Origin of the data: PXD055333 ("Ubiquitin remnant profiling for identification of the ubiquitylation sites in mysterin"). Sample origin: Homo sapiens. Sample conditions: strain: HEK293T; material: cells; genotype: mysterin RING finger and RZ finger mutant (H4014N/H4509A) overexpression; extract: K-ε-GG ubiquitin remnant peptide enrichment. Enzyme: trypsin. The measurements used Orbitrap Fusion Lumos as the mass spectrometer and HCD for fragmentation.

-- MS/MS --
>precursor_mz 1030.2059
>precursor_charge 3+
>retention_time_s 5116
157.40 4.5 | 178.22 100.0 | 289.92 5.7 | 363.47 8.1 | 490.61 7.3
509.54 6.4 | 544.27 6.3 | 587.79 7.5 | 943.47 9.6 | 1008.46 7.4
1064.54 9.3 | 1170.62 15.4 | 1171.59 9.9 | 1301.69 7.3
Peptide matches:
- SLSSNFILVK[+114.0429]DLGQGIQNSVTDRPETR	uncertain, 60%
Fragment ions: y10^2 587.79, y17^2 943.47, y18^2 1064.54, y20^2 1170.62, b11-NH3 1301.69